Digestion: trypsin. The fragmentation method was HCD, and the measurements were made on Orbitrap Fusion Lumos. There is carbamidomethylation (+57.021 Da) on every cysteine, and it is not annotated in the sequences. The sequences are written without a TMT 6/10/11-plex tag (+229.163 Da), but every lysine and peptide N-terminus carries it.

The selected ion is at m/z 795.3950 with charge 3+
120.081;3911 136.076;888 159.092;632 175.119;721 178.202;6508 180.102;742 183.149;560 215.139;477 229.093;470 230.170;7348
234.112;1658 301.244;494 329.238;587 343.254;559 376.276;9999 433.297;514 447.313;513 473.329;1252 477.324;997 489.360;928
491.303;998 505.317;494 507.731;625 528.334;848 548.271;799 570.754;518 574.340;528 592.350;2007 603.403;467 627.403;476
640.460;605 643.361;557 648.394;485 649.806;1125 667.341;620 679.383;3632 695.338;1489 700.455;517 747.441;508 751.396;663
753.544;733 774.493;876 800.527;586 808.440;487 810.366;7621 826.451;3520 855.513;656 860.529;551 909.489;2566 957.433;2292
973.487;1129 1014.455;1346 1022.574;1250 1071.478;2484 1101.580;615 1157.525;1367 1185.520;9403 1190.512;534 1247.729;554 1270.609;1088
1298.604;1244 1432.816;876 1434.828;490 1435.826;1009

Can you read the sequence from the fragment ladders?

The precursor's neutral mass is 2383.163 Da, given m/z 795.3950 and charge 3+.

We read the y series from the C-terminus, starting from water plus a proton (19.018):
y1 376.276: +357.258 = K(+229.16)
y2 491.303: +115.027 = D
y3 592.350: +101.047 = T
y4 679.383: +87.033 = S
y5 826.451: +147.068 = F
y6 973.487: +147.036 = M(+15.99)
Intact peptide (MH+) less the final y ion: 1410.68 = a gap that this step does not resolve

Series: b; read from: N-terminus; start: a proton (1.007):
b? 548.271: +547.264 = a gap that this step does not resolve
b? 695.338: +147.067 = F
b? 810.366: +115.028 = D
b? 957.433: +147.067 = F
b? 1014.455: +57.022 = G
b? 1071.478: +57.023 = G
b? 1185.520: +114.042 = N
b? 1298.604: +113.084 = L/I

From b 1298.604, y 973.487 and the neutral mass: 113.09 = L/I

These steps get as far as <547.264>FDFGGNLLM[Oxidation]FSTDK, leaving the gaps open. Any L could be I.

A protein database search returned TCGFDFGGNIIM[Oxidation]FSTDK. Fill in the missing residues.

547.264 = [TMT6plex]-TC[Carbamidomethyl]G (calculated 547.263)
Peptide mass: 2383.159 Da (calculated).

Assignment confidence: 0.99
Fragment matches: 376.276: y1, 1185.520: b9, 810.366: b5, 230.170: cleaved tag, 120.081: immonium F, 679.383: y4, 826.451: y5, 909.489: y6-CH4SO, 1071.478: b8, 957.433: b6, 592.350: y3, 695.338: b4, 1157.525: a9, 1014.455: b7, 1022.574: y7-CH4SO, 1298.604: b10, 973.487: y6, 1270.609: a10, 491.303: y2, 548.271: b3, 667.341: a4, 574.340: y3-H2O, 808.440: y5-H2O, 229.093: GGN internal